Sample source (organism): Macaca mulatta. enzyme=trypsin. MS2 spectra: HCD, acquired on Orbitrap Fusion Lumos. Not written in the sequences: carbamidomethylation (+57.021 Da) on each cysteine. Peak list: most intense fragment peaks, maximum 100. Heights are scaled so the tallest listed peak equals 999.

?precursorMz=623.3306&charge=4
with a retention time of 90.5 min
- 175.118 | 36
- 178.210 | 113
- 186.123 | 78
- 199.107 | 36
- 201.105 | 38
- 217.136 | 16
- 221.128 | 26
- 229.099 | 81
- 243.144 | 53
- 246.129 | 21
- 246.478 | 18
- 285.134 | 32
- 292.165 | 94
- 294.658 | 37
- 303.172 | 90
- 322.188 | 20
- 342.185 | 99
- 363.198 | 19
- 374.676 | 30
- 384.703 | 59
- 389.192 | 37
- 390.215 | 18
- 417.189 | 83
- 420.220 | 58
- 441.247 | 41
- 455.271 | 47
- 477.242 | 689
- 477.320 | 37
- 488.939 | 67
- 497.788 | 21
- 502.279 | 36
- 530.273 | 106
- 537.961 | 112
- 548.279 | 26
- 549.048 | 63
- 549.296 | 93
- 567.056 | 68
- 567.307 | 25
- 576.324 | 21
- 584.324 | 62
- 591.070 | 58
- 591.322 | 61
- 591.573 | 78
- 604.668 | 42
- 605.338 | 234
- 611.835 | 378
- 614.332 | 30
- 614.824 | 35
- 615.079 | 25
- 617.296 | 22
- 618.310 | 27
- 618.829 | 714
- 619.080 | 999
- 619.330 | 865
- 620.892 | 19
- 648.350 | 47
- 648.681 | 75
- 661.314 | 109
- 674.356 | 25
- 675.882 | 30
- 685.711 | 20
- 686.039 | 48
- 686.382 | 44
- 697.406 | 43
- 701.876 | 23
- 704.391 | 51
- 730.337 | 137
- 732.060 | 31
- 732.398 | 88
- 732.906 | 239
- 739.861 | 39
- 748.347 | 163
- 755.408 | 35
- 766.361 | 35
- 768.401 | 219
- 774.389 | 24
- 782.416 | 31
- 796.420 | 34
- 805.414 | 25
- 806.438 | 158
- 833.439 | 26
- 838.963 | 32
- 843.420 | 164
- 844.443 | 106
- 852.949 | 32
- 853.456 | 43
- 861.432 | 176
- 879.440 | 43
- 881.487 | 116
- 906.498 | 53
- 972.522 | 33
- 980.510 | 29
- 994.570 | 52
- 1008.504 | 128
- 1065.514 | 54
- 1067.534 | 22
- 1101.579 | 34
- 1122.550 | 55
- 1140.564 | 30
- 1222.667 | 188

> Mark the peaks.
175.118 → y1+ +R
363.198 → y3+ +TS
420.220 → y4+ +G
477.242 → y5+ +G
605.338 → y6+ +K
303.172 → y6++
768.401 → y7+ +Y
384.703 → y7++
881.487 → y8+ +I
441.247 → y8++
994.570 → y9+ +I
497.788 → y9++
1222.667 → y11+ +PM
611.835 → y11++
675.882 → y12++ +K
704.391 → y13++ +G
732.906 → y14++ +G
488.939 → y14+++
806.438 → y15++ +F
537.961 → y15+++
906.498 → y17++ +SL
604.668 → y17+++
648.350 → y18+++ +M
686.039 → y19+++ +L
549.048 → y20++++ +H
755.408 → y21+++ +A
591.070 → y22++++ +P
548.279 → b5+
766.361 → b7+ +MS
879.440 → b8+ +L
1140.564 → b11+ +FGG
805.414 → b15++
294.658 → y6-NH3++
417.189 → b4-H2O+
530.273 → b5-H2O+
661.314 → b6-H2O+
748.347 → b7-H2O+
374.676 → b7-H2O++
861.432 → b8-H2O+
1008.504 → b9-H2O+
1065.514 → b10-H2O+
1122.550 → b11-H2O+
674.356 → b13-H2O++
739.861 → b14-H2O++
796.420 → b15-H2O++
852.949 → b16-H2O++
853.456 → b16-NH3++
199.107 → a2+
618.829 → precursor-H2O++++
619.080 → precursor-NH3++++
186.123 → int(GK)
201.105 → int(PM-CO)
229.099 → int(PM)
243.144 → int(GGK)
292.165 → int(YK)
322.188 → int(AHL)
342.185 → int(PMI)
390.215 → int(FGGK)
455.271 → int(PMII)
549.296 → y20++++ isotope
591.322 → y22++++ isotope
591.573 → y22++++ 2nd isotope
619.330 → precursor-NH3++++ isotope
648.681 → y18+++ isotope

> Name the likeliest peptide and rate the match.
EPAHLMSLFGGKPMIIYKGGTSR
Estimated confidence: high, 99%
Not ruled out: nothing close